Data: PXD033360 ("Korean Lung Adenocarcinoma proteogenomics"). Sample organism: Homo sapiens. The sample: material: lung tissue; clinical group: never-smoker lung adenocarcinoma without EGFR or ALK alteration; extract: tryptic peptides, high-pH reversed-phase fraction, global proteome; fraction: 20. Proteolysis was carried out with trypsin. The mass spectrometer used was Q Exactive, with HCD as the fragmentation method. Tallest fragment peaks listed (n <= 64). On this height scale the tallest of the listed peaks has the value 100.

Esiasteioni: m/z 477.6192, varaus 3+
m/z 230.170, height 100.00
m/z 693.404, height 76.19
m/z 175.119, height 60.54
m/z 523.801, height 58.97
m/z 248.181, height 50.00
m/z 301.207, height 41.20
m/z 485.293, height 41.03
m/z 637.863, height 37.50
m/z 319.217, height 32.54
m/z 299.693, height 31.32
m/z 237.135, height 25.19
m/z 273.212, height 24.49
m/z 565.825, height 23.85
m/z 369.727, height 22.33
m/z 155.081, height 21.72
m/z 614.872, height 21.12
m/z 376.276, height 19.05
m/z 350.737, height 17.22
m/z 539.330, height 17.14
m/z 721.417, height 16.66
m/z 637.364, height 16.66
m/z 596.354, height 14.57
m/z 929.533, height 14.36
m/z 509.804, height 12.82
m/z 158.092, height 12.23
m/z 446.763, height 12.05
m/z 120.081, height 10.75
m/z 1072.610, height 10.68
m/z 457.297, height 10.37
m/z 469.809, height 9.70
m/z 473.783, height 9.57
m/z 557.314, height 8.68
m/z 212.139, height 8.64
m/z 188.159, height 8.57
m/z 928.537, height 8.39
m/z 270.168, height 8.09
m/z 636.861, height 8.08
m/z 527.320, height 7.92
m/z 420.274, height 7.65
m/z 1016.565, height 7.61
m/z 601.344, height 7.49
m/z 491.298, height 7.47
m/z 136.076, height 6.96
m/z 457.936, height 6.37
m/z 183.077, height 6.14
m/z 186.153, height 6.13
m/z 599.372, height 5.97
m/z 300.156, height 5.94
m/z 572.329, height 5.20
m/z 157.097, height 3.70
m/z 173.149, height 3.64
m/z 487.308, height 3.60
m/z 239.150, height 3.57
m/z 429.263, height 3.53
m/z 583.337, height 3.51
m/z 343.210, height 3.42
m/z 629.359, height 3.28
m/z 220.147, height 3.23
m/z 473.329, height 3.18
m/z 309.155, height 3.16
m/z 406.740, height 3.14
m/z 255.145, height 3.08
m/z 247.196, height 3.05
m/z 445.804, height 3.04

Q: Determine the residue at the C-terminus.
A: That is arginine (R).

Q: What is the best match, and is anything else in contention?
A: [TMT6plex]-APSPRPGPGPLR, 0.99

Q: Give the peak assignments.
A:
mz,ion
155.081,internal-PG
158.092,y1-NH3+
175.119,y1+
230.170,cleaved tag
270.168,y5++
273.212,a1+
301.207,b1+
309.155,internal-PGPG
369.727,b5++
446.763,b7++
457.297,a3+
473.783,y9++
485.293,b3+
523.801,b9++
539.330,y5+
557.314,y11-NH3++
565.825,y11++
572.329,b10++
596.354,y6+
693.404,y7+
721.417,b5-NH3+
929.533,y9-NH3+
1016.565,y10-NH3+

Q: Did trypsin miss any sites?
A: It has none.